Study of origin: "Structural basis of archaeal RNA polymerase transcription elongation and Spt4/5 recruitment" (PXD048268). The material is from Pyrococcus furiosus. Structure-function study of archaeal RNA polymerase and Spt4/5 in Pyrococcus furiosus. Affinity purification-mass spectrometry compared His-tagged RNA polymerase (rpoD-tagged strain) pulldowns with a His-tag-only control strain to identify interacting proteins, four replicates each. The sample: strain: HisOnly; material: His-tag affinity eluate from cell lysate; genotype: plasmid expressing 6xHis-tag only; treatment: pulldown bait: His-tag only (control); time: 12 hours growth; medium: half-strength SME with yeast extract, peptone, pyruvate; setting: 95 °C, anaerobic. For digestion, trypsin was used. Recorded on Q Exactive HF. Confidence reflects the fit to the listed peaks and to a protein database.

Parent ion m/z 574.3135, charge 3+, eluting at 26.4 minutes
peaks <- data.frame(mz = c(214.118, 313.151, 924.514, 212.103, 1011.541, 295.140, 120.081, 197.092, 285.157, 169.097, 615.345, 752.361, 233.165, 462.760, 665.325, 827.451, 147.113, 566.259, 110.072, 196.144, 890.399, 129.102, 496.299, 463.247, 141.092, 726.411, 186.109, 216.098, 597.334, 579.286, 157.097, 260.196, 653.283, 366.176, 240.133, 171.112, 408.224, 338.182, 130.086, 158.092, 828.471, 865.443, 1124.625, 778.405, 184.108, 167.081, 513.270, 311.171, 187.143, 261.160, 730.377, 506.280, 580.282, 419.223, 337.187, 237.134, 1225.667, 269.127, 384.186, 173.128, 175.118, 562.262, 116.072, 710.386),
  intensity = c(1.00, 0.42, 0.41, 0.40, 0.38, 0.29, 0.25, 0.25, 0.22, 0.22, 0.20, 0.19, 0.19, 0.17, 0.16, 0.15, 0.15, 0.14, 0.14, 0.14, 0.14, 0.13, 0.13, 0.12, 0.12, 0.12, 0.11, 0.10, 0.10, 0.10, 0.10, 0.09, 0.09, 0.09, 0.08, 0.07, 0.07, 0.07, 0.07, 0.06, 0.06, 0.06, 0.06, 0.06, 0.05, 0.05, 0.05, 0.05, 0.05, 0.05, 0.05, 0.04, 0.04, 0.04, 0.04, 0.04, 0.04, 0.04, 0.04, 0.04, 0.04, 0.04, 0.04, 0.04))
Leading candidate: VNAPNTISPTETHVLK
Probability: 99%
Calculated mass: 1719.9155 Da; Precursor error: +1.8 ppm; Share of listed intensity explained: 65%; Bond coverage: 10 of 15; Protein: Rubrerythrin (PFDSM3638_00630, A0A5C0XNS4); Position in protein: 229-244; Taxon: Pyrococcus furiosus
Ion assignments: 147.113 y1, 260.196 y2, 726.411 y6, 827.451 y7, 924.514 y8, 462.760 y8(2+), 1011.541 y9, 506.280 y9(2+), 1124.625 y10, 1225.667 y11, 214.118 b2, 285.157 b3, 710.386 b7, 129.102 y1-18, 130.086 y1-17, 197.092 b2-17, 579.286 b6-18, 580.282 b6-17, 169.097 internal-AP, 184.108 internal-PN-28, 212.103 internal-PN, 216.098 internal-NT, 237.134 internal-HV, 295.140 internal-PNT-18, 313.151 internal-PNT, 338.182 internal-THV, 384.186 internal-APNT, 513.270 internal-PNTIS, 566.259 internal-PTETH, 665.325 internal-PTETHV, 110.072 Imm-H